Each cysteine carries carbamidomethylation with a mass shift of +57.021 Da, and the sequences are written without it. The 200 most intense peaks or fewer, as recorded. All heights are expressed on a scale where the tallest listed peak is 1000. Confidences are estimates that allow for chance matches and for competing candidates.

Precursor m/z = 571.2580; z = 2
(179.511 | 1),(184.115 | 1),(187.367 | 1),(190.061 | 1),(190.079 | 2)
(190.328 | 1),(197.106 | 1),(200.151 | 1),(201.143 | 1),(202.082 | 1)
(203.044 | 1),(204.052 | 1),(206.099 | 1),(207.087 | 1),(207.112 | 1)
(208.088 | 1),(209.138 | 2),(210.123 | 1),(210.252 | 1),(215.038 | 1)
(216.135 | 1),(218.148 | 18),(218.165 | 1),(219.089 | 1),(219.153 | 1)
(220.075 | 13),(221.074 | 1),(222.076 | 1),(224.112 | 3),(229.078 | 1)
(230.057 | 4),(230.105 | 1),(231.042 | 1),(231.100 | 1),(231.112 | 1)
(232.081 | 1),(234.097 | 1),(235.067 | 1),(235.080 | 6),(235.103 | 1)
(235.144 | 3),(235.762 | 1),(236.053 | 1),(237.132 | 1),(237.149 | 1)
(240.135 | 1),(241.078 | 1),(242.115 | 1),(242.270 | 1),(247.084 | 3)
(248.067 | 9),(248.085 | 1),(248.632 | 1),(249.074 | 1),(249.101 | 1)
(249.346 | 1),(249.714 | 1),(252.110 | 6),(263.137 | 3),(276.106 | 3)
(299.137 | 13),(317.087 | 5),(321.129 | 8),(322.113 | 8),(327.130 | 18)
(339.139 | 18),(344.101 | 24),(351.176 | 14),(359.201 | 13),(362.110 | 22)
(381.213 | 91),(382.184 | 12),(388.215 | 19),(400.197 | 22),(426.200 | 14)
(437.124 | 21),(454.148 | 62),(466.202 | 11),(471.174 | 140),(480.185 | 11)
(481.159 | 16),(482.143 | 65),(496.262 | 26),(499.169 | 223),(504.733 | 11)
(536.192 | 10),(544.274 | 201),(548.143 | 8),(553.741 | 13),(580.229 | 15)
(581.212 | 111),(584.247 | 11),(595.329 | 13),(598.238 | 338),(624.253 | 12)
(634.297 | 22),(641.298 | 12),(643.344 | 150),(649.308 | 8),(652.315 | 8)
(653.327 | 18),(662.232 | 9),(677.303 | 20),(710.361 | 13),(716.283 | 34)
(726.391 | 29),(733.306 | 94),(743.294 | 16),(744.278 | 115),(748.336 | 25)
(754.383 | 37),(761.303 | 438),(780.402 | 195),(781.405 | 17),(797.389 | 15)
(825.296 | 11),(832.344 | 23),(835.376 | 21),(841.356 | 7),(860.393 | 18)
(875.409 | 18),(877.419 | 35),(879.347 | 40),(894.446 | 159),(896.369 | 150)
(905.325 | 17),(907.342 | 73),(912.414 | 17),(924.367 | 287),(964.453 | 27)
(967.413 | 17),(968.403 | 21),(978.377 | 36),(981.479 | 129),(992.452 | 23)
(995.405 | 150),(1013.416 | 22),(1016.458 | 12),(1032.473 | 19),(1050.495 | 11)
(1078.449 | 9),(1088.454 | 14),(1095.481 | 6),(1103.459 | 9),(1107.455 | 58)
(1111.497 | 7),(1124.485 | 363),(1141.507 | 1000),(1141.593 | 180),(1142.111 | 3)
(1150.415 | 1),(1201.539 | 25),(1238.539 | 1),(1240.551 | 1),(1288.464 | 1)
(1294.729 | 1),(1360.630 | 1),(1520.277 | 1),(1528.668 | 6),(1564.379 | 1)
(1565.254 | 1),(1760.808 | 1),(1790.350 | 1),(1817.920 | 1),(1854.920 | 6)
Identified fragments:
m/z 218.148: y(2)
m/z 381.213: y(3)
m/z 544.274: y(4)
m/z 643.344: y(5)
m/z 780.402: y(6)
m/z 894.446: y(7)
m/z 981.479: y(8)
m/z 248.067: b(2)
m/z 362.110: b(3)
m/z 499.169: b(4)
m/z 598.238: b(5)
m/z 761.303: b(6)
m/z 924.367: b(7)
m/z 995.405: b(8)
m/z 877.419: y(7)-NH3
m/z 964.453: y(8)-NH3
m/z 230.057: b(2)-H2O
m/z 344.101: b(3)-H2O
m/z 481.159: b(4)-H2O
m/z 482.143: b(4)-NH3
m/z 580.229: b(5)-H2O
m/z 581.212: b(5)-NH3
m/z 743.294: b(6)-H2O
m/z 744.278: b(6)-NH3
m/z 907.342: b(7)-NH3
m/z 978.377: b(8)-NH3
m/z 220.075: a(2)
m/z 471.174: a(4)
m/z 733.306: a(6)
m/z 896.369: a(7)
m/z 967.413: a(8)
m/z 1141.507: precursor
m/z 202.082: internal SN
m/z 209.138: internal HV-CO
m/z 224.112: internal NH-CO
m/z 235.144: internal VY-CO
m/z 237.132: internal HV
m/z 252.110: internal NH
m/z 263.137: internal VY
m/z 321.129: internal SNH-H2O
m/z 339.139: internal SNH
m/z 351.176: internal NHV
m/z 400.197: internal HVY
m/z 426.200: internal VYY
m/z 219.153: y(2) isotope
m/z 781.405: y(6) isotope
Possible identities:
* CSNHVYYAK, probability 0.99
Molecular formula: C50H72N14O15S
Mass error: -0.7 ppm
Cleavages seen: 8 of 8
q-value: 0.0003
Taxon: Mus musculus
Measured neutral mass: 1140.501 Da
Order not shown by the fragments: none

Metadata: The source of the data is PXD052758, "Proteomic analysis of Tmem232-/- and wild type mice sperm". Source organism: Mus musculus. The sample: material: sperm from caudal epididymis; time: 8 weeks old; multiplexed genotypes: Tmem232 knockout and wild type. For digestion, trypsin was used. MS used: timsTOF Pro. Fragment peaks have been charge-reduced to 1+ wherever their charge could be determined.